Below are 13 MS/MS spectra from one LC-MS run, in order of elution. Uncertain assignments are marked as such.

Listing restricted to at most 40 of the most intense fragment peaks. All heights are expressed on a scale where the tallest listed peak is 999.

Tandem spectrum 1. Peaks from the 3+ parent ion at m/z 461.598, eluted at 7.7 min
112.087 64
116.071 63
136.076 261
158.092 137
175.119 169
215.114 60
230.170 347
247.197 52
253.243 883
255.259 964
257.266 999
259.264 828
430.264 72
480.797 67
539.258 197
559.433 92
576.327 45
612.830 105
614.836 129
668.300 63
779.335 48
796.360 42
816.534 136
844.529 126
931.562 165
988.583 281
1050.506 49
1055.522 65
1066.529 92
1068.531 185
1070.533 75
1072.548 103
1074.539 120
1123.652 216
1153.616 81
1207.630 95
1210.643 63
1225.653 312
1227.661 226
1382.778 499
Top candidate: (+229.16)-K(+229.16)QESGYGR (confidence 0.99)
Bond coverage: 7 of 7
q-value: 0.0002
Ion assignments:
- 112.087: Imm-R-NH3
- 136.076: Imm-Y
- 158.092: y1-NH3
- 175.119: y1
- 215.114: y2-NH3
- 230.170: intact tag
- 539.258: y5
- 559.433: a1
- 576.327: b6(2+)
- 668.300: y6
- 779.335: y7-NH3
- 796.360: y7
- 816.534: a3
- 844.529: b3
- 931.562: b4
- 988.583: b5
- 1382.778: precursor

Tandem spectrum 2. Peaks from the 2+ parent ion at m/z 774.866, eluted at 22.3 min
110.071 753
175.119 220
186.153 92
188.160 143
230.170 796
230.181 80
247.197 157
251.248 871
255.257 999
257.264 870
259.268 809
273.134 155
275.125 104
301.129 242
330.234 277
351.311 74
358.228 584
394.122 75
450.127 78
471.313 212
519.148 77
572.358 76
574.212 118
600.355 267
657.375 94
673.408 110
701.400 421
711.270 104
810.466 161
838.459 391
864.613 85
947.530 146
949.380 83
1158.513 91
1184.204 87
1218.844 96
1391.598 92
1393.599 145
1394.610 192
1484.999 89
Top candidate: [+229.1629]-QIETHHYC[+45.9877]SR (confidence 0.90)
Ion assignments:
- 110.071: Imm-H
- 175.119: y1
- 230.170: intact tag
- 330.234: a1
- 358.228: b1
- 394.122: y3-NH3
- 450.127: int(HYC[+45.9877])
- 471.313: b2
- 572.358: a3
- 574.212: y4
- 600.355: b3
- 673.408: a4
- 701.400: b4
- 711.270: y5
- 810.466: a5
- 838.459: b5
- 949.380: y7

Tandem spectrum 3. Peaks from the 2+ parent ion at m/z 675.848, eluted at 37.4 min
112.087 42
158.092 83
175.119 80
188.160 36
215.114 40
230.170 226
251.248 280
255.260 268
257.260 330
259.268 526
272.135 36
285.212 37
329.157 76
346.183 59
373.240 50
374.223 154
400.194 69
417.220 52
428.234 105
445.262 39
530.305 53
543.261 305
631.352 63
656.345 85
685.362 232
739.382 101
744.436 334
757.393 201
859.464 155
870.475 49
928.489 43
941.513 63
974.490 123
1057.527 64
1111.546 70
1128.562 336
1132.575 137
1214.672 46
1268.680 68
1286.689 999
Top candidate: (+229.16)-M(+15.99)DDLTIAGGGR (confidence 0.99)
Bond coverage: 8 of 10
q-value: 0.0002
Ion assignments:
- 112.087: Imm-R-NH3
- 158.092: y1-NH3
- 175.119: y1
- 215.114: y2-NH3
- 230.170: intact tag
- 272.135: y3-NH3
- 329.157: y4-NH3
- 346.183: y4
- 400.194: y5-NH3
- 417.220: y5
- 428.234: b2-CH4SO
- 530.305: y6
- 543.261: b3-CH4SO
- 631.352: y7
- 656.345: b4-CH4SO
- 744.436: y8
- 757.393: b5-CH4SO
- 859.464: y9
- 870.475: b6-CH4SO
- 941.513: b7-CH4SO
- 974.490: y10

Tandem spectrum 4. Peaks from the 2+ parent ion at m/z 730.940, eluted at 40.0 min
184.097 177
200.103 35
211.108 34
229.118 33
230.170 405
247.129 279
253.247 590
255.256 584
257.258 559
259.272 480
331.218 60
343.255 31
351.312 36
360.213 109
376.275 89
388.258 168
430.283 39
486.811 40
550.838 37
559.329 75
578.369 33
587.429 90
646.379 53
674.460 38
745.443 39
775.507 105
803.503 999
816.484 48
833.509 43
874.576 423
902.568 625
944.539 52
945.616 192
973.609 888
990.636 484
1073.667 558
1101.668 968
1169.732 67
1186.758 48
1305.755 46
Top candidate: (+229.16)-TVEPINTTK(+229.16) (confidence 0.90)
Bond coverage: 5 of 8
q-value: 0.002
Ion assignments:
- 230.170: intact tag
- 331.218: b1
- 376.275: y1
- 430.283: b2
- 559.329: b3
- 578.369: y3

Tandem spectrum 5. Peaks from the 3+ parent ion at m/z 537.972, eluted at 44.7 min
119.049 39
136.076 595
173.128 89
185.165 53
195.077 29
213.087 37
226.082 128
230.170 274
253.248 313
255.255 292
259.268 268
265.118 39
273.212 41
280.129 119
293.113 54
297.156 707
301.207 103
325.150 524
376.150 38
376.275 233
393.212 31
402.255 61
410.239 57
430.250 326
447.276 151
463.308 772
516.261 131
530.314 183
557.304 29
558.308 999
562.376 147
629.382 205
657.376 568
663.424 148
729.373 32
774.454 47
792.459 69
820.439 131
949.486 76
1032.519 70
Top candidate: (+229.16)-AEQVYETVSK(+229.16) (confidence 0.99)
Bond coverage: 9 of 9
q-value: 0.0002
Ion assignments:
- 136.076: Imm-Y
- 230.170: intact tag
- 265.118: int(YE-CO)
- 273.212: a1
- 293.113: int(YE)
- 301.207: b1
- 376.275: y1
- 402.255: a2
- 430.250: b2
- 463.308: y2
- 530.314: a3
- 558.308: b3
- 562.376: y3
- 629.382: a4
- 657.376: b4
- 663.424: y4
- 774.454: y5-H2O
- 792.459: y5
- 820.439: b5
- 949.486: b6
- 1032.519: b7-H2O

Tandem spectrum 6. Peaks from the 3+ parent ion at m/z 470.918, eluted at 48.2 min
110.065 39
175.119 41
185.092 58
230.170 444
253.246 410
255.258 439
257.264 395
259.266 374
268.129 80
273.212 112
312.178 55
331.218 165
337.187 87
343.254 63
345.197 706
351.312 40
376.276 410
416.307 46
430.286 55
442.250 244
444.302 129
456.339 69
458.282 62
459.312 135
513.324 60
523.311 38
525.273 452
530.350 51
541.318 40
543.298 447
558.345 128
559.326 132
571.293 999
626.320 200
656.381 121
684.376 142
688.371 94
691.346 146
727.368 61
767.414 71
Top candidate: [+229.1629]-DPELTTC[+45.9877]K[+229.1629] (confidence 0.90)
Ion assignments:
- 230.170: intact tag
- 345.197: b1
- 376.276: y1
- 442.250: b2
- 525.273: y2
- 543.298: a3
- 571.293: b3
- 626.320: y3
- 656.381: a4
- 684.376: b4
- 727.368: y4
- 767.414: b5-H2O

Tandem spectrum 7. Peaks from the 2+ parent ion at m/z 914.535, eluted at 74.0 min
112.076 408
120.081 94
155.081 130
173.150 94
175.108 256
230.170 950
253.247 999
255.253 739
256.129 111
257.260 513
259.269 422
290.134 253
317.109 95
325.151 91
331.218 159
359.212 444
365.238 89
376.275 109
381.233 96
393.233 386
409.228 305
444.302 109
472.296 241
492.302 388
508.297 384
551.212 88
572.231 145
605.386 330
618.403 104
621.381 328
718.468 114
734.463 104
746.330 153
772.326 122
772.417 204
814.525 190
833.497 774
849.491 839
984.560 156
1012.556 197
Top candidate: (+229.16)-EIWNIEPVK(+229.16)LE (confidence 0.90)
Bond coverage: 5 of 10
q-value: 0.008
Ion assignments:
- 230.170: intact tag
- 331.218: a1
- 359.212: b1
- 444.302: a2
- 472.296: b2
- 618.403: y3
- 772.417: b4
- 814.525: y5

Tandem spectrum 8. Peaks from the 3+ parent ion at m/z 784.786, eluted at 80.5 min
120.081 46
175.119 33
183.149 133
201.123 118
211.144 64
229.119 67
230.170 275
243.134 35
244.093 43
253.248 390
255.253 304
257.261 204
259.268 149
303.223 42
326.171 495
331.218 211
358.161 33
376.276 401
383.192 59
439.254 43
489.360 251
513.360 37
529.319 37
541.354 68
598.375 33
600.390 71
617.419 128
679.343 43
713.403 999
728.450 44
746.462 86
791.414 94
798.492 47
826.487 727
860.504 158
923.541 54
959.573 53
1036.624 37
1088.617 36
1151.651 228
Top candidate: (+229.16)-TPIGDLPIDLEVNEQLK(+229.16) (confidence 0.99)
Bond coverage: 15 of 16
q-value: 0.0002
Ion assignments:
- 183.149: int(PI-CO)
- 201.123: int(DL-CO)
- 211.144: int(PI)
- 229.119: int(DL)
- 230.170: intact tag
- 243.134: int(LE)
- 244.093: int(NE)
- 303.223: a1
- 326.171: int(DLP)
- 331.218: b1
- 358.161: int(DLE)
- 376.276: y1
- 383.192: int(PIGD)
- 439.254: int(DLPI)
- 489.360: y2
- 513.360: a3
- 541.354: b3
- 598.375: b4
- 600.390: y3-NH3
- 617.419: y3
- 713.403: b5
- 728.450: y4-H2O
- 746.462: y4
- 798.492: a6
- 826.487: b6
- 860.504: y5
- 923.541: b7
- 959.573: y6
- 1036.624: b8
- 1088.617: y7
- 1151.651: b9

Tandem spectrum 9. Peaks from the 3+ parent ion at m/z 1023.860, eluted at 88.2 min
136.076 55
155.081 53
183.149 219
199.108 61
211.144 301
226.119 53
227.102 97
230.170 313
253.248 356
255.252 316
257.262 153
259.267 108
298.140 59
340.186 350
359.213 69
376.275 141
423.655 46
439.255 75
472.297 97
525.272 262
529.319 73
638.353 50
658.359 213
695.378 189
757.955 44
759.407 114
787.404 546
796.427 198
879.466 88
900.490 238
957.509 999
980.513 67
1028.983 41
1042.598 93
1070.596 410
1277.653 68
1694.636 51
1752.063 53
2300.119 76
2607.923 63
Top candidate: [+229.1629]-ELGEEIGIPIEVYGPEATM[+15.9949]TGIC[+45.9877]K[+229.1629] (confidence 0.45); else [+229.1629]-ELGEEIGIPLEVYGPEATM[+15.9949]TGIC[+45.9877]K[+229.1629] (confidence 0.45)
The I/L forms fit the peaks equally well.
Ion assignments, assuming the first:
- 136.076: Imm-Y
- 155.081: int(GP)
- 183.149: int(IP-CO)
- 199.108: int(PE-CO)
- 211.144: int(IP)
- 227.102: int(PE)
- 230.170: intact tag
- 298.140: int(PEA)
- 340.186: int(PIE)
- 359.213: b1
- 376.275: y1
- 439.255: int(PIEV)
- 472.297: b2
- 525.272: y2
- 529.319: b3
- 638.353: y3
- 658.359: b4
- 695.378: y4
- 759.407: a5
- 787.404: b5
- 796.427: y5
- 879.466: y6-CH4SO
- 900.490: b6
- 957.509: b7
- 980.513: y7-CH4SO
- 1042.598: a8
- 1070.596: b8

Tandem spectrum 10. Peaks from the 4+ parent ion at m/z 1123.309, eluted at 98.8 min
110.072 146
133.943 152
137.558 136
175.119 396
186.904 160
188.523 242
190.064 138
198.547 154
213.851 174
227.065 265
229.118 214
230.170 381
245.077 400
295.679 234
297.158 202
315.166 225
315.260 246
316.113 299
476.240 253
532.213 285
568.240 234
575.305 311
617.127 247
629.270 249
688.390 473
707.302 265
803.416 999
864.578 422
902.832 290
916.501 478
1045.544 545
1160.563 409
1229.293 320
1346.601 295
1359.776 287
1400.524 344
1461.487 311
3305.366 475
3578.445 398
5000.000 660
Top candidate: (+229.16)-MDVIDLEDETIDAEILNSMAVTNEHFQTALGTSNPSALR (confidence 0.60); else another sequence or form (confidence 0.40)
Ion assignments:
- 110.072: Imm-H
- 175.119: y1
- 230.170: intact tag
- 297.158: int(LNS-H2O)
- 315.166: int(LNS)
- 316.113: int(DAE)
- 476.240: b2
- 575.305: b3
- 688.390: b4
- 803.416: b5
- 916.501: b6
- 1045.544: b7
- 1160.563: b8

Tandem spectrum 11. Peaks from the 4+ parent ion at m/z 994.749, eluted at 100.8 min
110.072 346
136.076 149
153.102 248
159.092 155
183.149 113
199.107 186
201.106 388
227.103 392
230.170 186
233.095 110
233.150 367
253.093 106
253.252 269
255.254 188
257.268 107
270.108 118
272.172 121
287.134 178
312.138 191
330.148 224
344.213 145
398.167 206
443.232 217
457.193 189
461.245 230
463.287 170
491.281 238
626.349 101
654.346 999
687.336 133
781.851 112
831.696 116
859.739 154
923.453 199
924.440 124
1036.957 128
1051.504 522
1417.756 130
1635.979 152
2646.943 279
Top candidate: (+229.16)-NFYPGDQLPIWHDELEAHDSLLDIIGAPEPMTI (confidence 0.90)
Bond coverage: 8 of 32
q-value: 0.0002
Ion assignments:
- 110.072: Imm-H
- 136.076: Imm-Y
- 159.092: Imm-W
- 199.107: int(PE-CO)
- 227.103: int(PE)
- 230.170: intact tag
- 233.095: int(MT)
- 233.150: y2
- 253.093: int(HD)
- 270.108: int(PGD)
- 312.138: int(PMT-H2O)
- 330.148: int(PMT)
- 344.213: b1
- 398.167: int(PGDQ)
- 443.232: y4-H2O
- 461.245: y4
- 463.287: a2
- 491.281: b2
- 626.349: a3
- 654.346: b3
- 687.336: y6
- 923.453: b6
- 1051.504: b7

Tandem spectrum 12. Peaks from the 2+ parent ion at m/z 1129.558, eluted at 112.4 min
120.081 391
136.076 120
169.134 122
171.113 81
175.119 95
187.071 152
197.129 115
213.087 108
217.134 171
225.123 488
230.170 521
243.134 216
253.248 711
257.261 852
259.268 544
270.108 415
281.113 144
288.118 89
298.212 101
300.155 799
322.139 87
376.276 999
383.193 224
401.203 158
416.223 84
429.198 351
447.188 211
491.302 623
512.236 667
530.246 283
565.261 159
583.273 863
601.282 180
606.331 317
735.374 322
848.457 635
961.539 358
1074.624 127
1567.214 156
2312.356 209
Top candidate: [+42.0106]-SLGETAC[+45.9877]SYALLILEDDK[+229.1629] (confidence 0.90)
Ion assignments:
- 136.076: Imm-Y
- 171.113: int(LG)
- 187.071: int(GE)
- 225.123: b2-H2O
- 230.170: intact tag
- 243.134: b2
- 270.108: int(GET-H2O)
- 288.118: int(GET)
- 298.212: int(ALL)
- 300.155: b3
- 322.139: int(SYA)
- 376.276: y1
- 401.203: a4
- 429.198: b4
- 491.302: y2
- 512.236: b5-H2O
- 530.246: b5
- 583.273: b6-H2O
- 601.282: b6
- 606.331: y3
- 735.374: y4
- 848.457: y5
- 961.539: y6
- 1074.624: y7

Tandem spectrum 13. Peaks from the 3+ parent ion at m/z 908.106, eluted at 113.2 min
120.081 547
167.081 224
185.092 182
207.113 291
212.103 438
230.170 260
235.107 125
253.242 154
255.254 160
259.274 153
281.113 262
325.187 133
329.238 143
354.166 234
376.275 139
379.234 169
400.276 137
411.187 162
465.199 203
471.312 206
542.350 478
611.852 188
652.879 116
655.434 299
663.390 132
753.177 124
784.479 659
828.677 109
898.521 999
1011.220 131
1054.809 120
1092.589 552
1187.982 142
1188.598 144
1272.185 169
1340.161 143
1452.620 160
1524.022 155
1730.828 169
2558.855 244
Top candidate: [+229.1629]-VAAALENPNLVEMVDEC[+45.9877]LAPSFD (confidence 0.90)
Ion assignments:
- 120.081: Imm-F
- 167.081: int(PS-H2O)
- 185.092: int(PS)
- 207.113: int(SF-CO)
- 212.103: int(NP)
- 230.170: intact tag
- 235.107: int(SF)
- 281.113: y2
- 325.187: int(PNL)
- 329.238: b1
- 400.276: b2
- 465.199: y4
- 471.312: b3
- 542.350: b4
- 655.434: b5
- 784.479: b6
- 898.521: b7
- 1092.589: b9-NH3

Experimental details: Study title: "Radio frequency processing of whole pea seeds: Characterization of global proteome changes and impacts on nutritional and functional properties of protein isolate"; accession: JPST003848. Source organism: Lathyrus oleraceus subsp. oleraceus. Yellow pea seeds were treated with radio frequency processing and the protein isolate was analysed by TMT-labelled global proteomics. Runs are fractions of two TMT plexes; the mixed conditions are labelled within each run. Conditions of this sample: material: seed protein isolate. Proteolysis: trypsin. The mass spectrometer used for acquisition was Q Exactive.